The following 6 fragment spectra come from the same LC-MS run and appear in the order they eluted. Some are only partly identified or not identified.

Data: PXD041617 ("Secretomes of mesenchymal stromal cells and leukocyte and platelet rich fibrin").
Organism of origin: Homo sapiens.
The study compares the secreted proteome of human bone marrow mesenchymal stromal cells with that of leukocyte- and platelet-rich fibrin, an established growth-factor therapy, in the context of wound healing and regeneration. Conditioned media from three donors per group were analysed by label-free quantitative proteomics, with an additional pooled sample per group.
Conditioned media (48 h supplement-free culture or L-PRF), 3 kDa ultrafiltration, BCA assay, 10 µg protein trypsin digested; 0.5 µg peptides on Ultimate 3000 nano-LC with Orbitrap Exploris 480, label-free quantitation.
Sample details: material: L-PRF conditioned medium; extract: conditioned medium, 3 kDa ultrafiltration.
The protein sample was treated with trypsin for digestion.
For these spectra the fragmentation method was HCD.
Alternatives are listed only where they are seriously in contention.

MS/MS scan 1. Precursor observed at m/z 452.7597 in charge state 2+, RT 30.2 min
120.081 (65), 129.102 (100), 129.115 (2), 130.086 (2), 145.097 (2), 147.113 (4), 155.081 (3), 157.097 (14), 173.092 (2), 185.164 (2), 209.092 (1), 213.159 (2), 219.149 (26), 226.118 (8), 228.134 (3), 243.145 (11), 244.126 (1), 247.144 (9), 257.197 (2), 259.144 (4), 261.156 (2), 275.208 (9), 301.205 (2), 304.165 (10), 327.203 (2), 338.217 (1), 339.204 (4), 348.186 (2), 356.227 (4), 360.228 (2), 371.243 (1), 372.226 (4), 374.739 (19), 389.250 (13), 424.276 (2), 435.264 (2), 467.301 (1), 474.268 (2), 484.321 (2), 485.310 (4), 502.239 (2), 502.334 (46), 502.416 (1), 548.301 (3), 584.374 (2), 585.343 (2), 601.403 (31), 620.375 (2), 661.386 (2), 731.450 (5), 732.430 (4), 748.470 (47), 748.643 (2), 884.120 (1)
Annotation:
m/z 147.113: y(1) +K
m/z 261.156: y(2) +N
m/z 348.186: y(3) +S
m/z 548.301: y(5) +SL
m/z 661.386: y(6) +L
m/z 732.430: y(7) +A
m/z 173.092: b(2) +AT
m/z 244.126: b(3) +A
m/z 129.102: y(1)-H2O
m/z 130.086: y(1)-NH3
m/z 243.145: y(2)-H2O
m/z 155.081: b(2)-H2O
m/z 226.118: b(3)-H2O
m/z 339.204: b(4)-H2O
m/z 145.097: a(2)
Potential peptides: {"ATALSLSNK": "90%"}
Residues the ladder does not order: A1-T2, S5-L6

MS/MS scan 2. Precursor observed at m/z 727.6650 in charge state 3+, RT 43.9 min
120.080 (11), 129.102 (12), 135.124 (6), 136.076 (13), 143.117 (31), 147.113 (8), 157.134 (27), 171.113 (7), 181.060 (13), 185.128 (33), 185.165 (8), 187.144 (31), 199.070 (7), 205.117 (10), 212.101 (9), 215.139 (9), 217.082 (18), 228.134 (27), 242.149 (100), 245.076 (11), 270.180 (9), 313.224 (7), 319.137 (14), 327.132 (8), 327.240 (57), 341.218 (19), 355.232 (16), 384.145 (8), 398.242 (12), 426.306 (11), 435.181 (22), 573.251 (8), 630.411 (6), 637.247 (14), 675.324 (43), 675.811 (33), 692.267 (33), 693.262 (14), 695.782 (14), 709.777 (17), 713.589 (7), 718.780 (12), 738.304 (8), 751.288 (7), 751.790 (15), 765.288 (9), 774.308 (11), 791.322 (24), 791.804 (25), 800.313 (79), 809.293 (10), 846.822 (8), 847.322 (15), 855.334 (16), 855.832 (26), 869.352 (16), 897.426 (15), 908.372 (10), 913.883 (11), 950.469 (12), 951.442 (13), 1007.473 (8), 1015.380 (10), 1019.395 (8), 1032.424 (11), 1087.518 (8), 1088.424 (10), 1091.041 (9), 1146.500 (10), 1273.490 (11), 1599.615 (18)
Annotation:
m/z 319.137: y(2) +HY
m/z 692.267: y(6)
m/z 791.322: y(7) +V
m/z 1088.424: y(9) +C[+57.0215]H
m/z 1273.490: y(11) +GQ
m/z 637.247: y(11)^2
m/z 751.790: y(13)^2 +ND
m/z 1599.615: y(14) +P
m/z 800.313: y(14)^2
m/z 913.883: y(16)^2 +VQ
m/z 185.128: b(2) +LA
m/z 242.149: b(3) +G
m/z 355.232: b(4) +I
m/z 774.308: y(7)-NH3
m/z 791.804: y(14)-NH3^2
m/z 855.334: y(15)-H2O^2
m/z 855.832: y(15)-NH3^2
m/z 157.134: a(2)
m/z 327.240: a(4)
m/z 143.117: int(GI-CO)
m/z 171.113: int(GI)
m/z 212.101: int(PN)
m/z 228.134: int(VQ)
m/z 270.180: int(GIV)
m/z 327.132: int(PND)
m/z 341.218: int(IVQ)
m/z 398.242: int(GIVQ)
m/z 136.076: imm Y
Potential peptides: {"LAGIVQPNDGQC[+57.0215]HVGSDNHY": "99%"}
Residues the ladder does not order: L1-A2, V5-Q6, N8-D9, G10-Q11, C12-H13, G15-N18, H19-Y20

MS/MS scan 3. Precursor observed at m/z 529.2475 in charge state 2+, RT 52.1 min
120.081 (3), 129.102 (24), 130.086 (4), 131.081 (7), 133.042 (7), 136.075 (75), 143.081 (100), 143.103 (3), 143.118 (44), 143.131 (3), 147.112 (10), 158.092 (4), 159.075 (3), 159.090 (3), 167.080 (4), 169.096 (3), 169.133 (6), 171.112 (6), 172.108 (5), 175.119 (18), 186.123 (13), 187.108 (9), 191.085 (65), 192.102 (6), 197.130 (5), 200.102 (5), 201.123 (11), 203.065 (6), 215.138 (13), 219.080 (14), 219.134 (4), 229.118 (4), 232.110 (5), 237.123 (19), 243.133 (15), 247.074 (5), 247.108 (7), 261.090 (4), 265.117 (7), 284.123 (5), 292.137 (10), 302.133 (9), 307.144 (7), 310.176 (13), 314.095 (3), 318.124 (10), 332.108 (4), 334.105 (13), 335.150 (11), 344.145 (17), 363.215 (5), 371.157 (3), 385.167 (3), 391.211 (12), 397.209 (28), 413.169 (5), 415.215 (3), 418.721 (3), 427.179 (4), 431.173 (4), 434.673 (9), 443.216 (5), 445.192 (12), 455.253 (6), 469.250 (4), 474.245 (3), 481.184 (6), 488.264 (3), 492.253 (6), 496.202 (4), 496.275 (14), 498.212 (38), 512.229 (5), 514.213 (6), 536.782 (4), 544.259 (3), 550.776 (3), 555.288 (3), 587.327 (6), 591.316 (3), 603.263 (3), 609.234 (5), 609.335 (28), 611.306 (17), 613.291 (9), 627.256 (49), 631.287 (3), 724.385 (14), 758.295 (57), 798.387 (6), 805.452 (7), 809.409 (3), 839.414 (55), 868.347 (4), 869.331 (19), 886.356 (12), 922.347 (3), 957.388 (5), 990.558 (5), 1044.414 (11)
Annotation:
m/z 147.112: y(1) +K
m/z 310.176: y(2) +Y
m/z 397.209: y(3) +S
m/z 496.275: y(4) +V
m/z 611.306: y(5) +D
m/z 724.385: y(6) +I
m/z 839.414: y(7) +D
m/z 219.080: b(2) +SM
m/z 334.105: b(3) +D
m/z 129.102: y(1)-H2O
m/z 130.086: y(1)-NH3
m/z 191.085: a(2)
m/z 284.123: int(DVS-H2O)
m/z 302.133: int(DVS)
m/z 344.145: int(DID)
m/z 415.215: int(IDVS)
m/z 443.216: int(DIDV)
m/z 136.075: imm Y
Potential peptides: {"SMDIDVSYK": "99%"}
Residues the ladder does not order: S1-M2

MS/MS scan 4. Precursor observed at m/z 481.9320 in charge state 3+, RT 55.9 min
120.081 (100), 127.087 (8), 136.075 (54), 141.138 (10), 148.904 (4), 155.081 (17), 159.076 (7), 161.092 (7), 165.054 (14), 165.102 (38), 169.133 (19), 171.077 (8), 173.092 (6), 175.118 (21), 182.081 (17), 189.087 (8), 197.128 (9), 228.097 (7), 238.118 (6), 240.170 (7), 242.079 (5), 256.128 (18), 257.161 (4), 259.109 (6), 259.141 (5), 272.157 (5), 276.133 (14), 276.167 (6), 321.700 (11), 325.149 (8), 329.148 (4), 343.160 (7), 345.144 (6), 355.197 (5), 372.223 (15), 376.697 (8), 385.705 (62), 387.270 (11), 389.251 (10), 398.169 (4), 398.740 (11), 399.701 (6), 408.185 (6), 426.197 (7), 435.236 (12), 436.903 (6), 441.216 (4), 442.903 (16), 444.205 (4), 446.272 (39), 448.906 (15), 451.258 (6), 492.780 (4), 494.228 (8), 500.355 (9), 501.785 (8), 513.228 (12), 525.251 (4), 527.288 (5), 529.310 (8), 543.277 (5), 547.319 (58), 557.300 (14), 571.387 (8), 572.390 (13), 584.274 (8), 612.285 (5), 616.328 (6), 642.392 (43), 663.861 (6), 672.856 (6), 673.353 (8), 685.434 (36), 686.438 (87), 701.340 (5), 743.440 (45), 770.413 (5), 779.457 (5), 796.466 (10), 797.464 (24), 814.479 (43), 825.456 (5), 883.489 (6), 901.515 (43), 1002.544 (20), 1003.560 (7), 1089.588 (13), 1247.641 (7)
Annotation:
m/z 175.118: y(1) +R
m/z 276.167: y(2) +T
m/z 389.251: y(3) +L
m/z 446.272: y(4) +G
m/z 529.310: y(5) +T[-18.0106]
m/z 642.392: y(6) +L
m/z 321.700: y(6)^2
m/z 743.440: y(7) +T
m/z 372.223: y(7)^2
m/z 814.479: y(8) +A
m/z 901.515: y(9) +S
m/z 451.258: y(9)^2
m/z 1002.544: y(10) +T
m/z 501.785: y(10)^2
m/z 1089.588: y(11) +S
m/z 1247.641: y(13) +GT
m/z 672.856: y(14)^2 +P
m/z 448.906: y(14)^3
m/z 197.128: b(2) +VP
m/z 355.197: b(4) +GT
m/z 543.277: b(6) +ST
m/z 701.340: b(8) +SA
m/z 259.141: y(2)-NH3
m/z 796.466: y(8)-H2O
m/z 398.740: y(8)-H2O^2
m/z 883.489: y(9)-H2O
m/z 492.780: y(10)-H2O^2
m/z 663.861: y(14)-H2O^2
m/z 169.133: a(2)
m/z 673.353: a(8)
m/z 238.118: int(PGT-H2O)
m/z 256.128: int(PGT)
m/z 343.160: int(PGTS)
m/z 444.205: int(PGTST)
Potential peptides: {"VPGTSTSATLT[-18.0106]GLTR": "20%", "VPGTSTSAT[-18.0106]LTGLTR": "15%"}

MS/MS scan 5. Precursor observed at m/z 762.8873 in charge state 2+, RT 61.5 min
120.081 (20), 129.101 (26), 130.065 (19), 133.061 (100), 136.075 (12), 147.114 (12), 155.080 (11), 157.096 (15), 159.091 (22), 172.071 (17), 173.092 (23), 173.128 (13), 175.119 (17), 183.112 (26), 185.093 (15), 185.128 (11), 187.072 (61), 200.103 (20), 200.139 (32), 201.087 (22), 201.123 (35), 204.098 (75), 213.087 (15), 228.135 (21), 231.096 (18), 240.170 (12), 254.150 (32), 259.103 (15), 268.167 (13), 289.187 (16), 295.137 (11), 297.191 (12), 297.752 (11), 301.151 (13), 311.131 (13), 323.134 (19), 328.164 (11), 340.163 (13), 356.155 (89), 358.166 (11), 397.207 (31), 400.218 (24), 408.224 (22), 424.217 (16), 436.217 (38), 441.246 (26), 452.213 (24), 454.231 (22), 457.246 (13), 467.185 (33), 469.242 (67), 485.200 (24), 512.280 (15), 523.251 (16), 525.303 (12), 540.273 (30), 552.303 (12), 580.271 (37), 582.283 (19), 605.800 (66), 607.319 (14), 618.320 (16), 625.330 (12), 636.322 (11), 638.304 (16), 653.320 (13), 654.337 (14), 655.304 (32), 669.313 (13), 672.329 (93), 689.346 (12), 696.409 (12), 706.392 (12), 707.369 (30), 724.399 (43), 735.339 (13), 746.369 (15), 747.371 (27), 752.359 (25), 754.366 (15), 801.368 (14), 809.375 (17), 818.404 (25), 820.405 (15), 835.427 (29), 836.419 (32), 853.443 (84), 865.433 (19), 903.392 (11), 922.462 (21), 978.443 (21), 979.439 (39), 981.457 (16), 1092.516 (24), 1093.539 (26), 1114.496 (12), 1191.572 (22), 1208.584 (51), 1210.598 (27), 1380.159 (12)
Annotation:
m/z 133.061: y(1) +N
m/z 204.098: y(2) +A
m/z 672.329: y(7)
m/z 801.368: y(8) +E
m/z 201.123: b(2) +VT
m/z 400.218: b(4) +AQ
m/z 457.246: b(5) +G
m/z 724.399: b(8) +PGL
m/z 853.443: b(9) +E
m/z 1208.584: b(13)
m/z 187.072: y(2)-NH3
m/z 655.304: y(7)-NH3
m/z 183.112: b(2)-H2O
m/z 254.150: b(3)-H2O
m/z 706.392: b(8)-H2O
m/z 707.369: b(8)-NH3
m/z 835.427: b(9)-H2O
m/z 836.419: b(9)-NH3
m/z 1191.572: b(13)-NH3
m/z 173.128: a(2)
m/z 754.366: prec-NH3^2
m/z 259.103: int(SGN)
m/z 268.167: int(PGL)
m/z 301.151: int(TAQ)
m/z 340.163: int(QGPG)
m/z 356.155: int(PSGN)
m/z 397.207: int(PGLE)
m/z 469.242: int(PSGNI)
m/z 540.273: int(PSGNIA)
Potential peptides: {"VTAQGPGLEPSGNIAN": "99%"}
Residues the ladder does not order: V1-T2, A3-Q4, P6-L8, P10-N13

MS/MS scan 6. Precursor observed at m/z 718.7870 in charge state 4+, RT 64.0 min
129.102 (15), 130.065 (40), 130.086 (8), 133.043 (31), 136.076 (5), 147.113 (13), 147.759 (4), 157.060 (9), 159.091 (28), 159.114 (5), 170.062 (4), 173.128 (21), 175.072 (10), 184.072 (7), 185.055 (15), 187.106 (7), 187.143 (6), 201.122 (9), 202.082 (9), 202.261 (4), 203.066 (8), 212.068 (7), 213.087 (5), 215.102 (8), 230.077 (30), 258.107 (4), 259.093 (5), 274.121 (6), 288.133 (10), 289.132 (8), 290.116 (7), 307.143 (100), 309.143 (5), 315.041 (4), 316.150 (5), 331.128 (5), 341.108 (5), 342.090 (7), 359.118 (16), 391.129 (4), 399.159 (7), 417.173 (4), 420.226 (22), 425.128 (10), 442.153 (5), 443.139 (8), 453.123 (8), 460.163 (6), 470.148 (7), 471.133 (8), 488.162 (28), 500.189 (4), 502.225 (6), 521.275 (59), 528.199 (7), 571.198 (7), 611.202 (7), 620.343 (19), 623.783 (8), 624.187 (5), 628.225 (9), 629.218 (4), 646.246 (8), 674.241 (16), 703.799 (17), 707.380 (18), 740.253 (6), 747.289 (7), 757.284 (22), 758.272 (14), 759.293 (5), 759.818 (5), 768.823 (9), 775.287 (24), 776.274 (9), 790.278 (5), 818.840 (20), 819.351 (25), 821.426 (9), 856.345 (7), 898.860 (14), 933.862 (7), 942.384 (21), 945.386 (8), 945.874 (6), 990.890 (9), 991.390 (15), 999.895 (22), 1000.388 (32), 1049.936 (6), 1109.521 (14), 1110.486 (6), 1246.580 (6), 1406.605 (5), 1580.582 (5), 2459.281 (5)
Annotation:
m/z 147.113: y(1) +K
m/z 307.143: y(2) +C[+57.0215]
m/z 420.226: y(3) +I
m/z 521.275: y(4) +T
m/z 620.343: y(5) +V
m/z 707.380: y(6) +S
m/z 821.426: y(7) +N
m/z 1109.521: y(9) +C[+57.0215]Q
m/z 1246.580: y(10) +H
m/z 623.783: y(10)^2
m/z 1406.605: y(11) +C[+57.0215]
m/z 703.799: y(11)^2
m/z 818.840: y(13)^2 +TE
m/z 898.860: y(14)^2 +C[+57.0215]
m/z 942.384: y(15)^2 +S
m/z 999.895: y(16)^2 +D
m/z 230.077: b(2) +N[+0.9840]N
m/z 359.118: b(3) +E
m/z 488.162: b(4) +E
m/z 674.241: b(5) +W
m/z 775.287: b(6) +T
m/z 129.102: y(1)-H2O
m/z 130.086: y(1)-NH3
m/z 289.132: y(2)-H2O
m/z 290.116: y(2)-NH3
m/z 759.818: y(12)-NH3^2
m/z 933.862: y(15)-NH3^2
m/z 990.890: y(16)-H2O^2
m/z 991.390: y(16)-NH3^2
m/z 212.068: b(2)-H2O
m/z 341.108: b(3)-H2O
m/z 342.090: b(3)-NH3
m/z 470.148: b(4)-H2O
m/z 471.133: b(4)-NH3
m/z 757.284: b(6)-H2O
m/z 758.272: b(6)-NH3
m/z 856.345: b(7)-H2O
m/z 202.082: a(2)
m/z 331.128: a(3)
m/z 460.163: a(4)
m/z 646.246: a(5)
m/z 747.289: a(6)
m/z 159.114: int(SV-CO)
m/z 173.128: int(TV-CO)
m/z 175.072: int(DS-CO)
m/z 185.055: int(DS-H2O)
m/z 187.106: int(SV)
m/z 201.122: int(TV)
m/z 203.066: int(DS)
m/z 215.102: int(VD)
m/z 259.093: int(EE)
m/z 274.121: int(IC[+57.0215])
m/z 288.133: int(WT)
m/z 316.150: int(TVD)
m/z 391.129: int(C[+57.0215]TE)
m/z 417.173: int(EWT)
m/z 502.225: int(WTVD)
m/z 133.043: imm C(cam)
m/z 159.091: imm W
m/z 1000.388: y(16)^2 M+1
Potential peptides: {"N[+0.9840]NEEWTVDSC[+57.0215]TEC[+57.0215]HC[+57.0215]QNSVTIC[+57.0215]K": "50%", "NN[+0.9840]EEWTVDSC[+57.0215]TEC[+57.0215]HC[+57.0215]QNSVTIC[+57.0215]K": "50%"}